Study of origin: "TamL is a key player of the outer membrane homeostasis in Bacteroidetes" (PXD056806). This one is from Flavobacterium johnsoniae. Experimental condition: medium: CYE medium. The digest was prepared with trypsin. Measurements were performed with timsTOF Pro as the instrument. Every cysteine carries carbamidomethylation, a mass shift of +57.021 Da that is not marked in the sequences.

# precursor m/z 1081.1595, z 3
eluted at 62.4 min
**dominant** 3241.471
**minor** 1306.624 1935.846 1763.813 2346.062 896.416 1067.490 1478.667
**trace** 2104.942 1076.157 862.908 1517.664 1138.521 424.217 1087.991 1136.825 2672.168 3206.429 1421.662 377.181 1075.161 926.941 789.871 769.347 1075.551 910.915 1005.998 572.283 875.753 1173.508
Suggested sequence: NYVNQNYKDYSQFVGDPAAGNPNNFYGGK (confidence 90%)
Molecular formula: C145H201N39O47 | Matched intensity: 89% | Cleavages seen: 10 of 28 | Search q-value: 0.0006 | Protein match: Porin (SAMN05444388_101124, A0A1M5FVJ1) | Protein's organism: Flavobacterium johnsoniae
Labelled peaks:
precursor	3241.471
y13	1306.624
b16	1935.846
b14	1763.813
b21	2346.062
y8	896.416
y10	1067.490
y15	1478.667
y17(2+)	862.908
b12	1517.664
y11	1138.521
y4	424.217
b19(2+)	1087.991
y14	1421.662
b3	377.181
precursor-H2O(3+)	1075.161
y18(2+)	926.941
b15(2+)	910.915
b21(2+)	1173.508